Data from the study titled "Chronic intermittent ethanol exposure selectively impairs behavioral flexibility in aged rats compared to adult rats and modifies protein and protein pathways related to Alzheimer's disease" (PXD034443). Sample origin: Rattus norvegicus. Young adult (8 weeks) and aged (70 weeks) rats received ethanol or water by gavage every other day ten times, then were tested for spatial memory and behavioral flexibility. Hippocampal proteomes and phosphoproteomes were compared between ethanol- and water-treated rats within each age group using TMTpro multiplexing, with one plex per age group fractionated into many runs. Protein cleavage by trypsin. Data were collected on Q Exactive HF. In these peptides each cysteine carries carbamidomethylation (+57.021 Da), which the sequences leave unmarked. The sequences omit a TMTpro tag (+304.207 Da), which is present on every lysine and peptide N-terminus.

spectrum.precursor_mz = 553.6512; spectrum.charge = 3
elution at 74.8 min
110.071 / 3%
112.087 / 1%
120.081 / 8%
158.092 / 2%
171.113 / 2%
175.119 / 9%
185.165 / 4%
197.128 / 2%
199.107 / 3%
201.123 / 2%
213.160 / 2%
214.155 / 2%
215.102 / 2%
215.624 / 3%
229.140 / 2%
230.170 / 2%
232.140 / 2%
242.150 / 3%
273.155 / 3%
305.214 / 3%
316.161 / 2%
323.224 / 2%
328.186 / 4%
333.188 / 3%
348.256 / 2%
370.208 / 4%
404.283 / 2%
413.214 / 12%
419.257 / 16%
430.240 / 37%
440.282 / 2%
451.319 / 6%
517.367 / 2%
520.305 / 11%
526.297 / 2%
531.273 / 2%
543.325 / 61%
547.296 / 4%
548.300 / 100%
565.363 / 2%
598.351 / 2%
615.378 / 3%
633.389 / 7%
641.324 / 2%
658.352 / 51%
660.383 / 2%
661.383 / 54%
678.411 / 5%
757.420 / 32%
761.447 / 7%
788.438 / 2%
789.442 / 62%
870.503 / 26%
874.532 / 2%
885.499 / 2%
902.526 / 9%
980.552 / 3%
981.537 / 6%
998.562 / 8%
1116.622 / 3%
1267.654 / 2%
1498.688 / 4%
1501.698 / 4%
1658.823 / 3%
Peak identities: 112.087 [imm. R-NH3], 158.092 [y(1)-NH3], 171.113 [int. PT-CO], 175.119 [y(1)], 185.165 [int. LV-CO], 199.107 [int. PT], 213.160 [int. LV], 214.155 [int. LQ-CO], 215.102 [int. VD], 215.624 [y(4)++], 232.140 [y(2)], 242.150 [int. LQ], 305.214 [cleaved tag], 316.161 [y(3)-NH3], 328.186 [int. LVD], 333.188 [y(3)], 370.208 [y(7)-H2O++], 413.214 [y(4)-NH3], 419.257 [b(1)], 430.240 [y(4)], 520.305 [a(2)], 526.297 [y(5)-NH3], 531.273 [b(2)-NH3], 543.325 [y(5)], 548.300 [b(2)], 633.389 [a(3)], 641.324 [y(6)-NH3], 658.352 [y(6)], 661.383 [b(3)], 757.420 [y(7)], 761.447 [a(4)], 789.442 [b(4)], 870.503 [y(8)], 874.532 [a(5)], 885.499 [b(5)-NH3], 902.526 [b(5)], 980.552 [y(9)-H2O], 981.537 [y(9)-NH3], 998.562 [y(9)], 1116.622 [b(7)]
Sequence: NELQLVDLPTGR
Assignment confidence: secure, 99%
Competing matches: none in contention
Chemical formula: C66[13C]7H124N18[15N]2O23; Calculated monoisotopic mass: 1657.9324 Da; Intensity explained: 89%; Bond coverage: 11 of 11; Precursor neutral mass: 1657.932 Da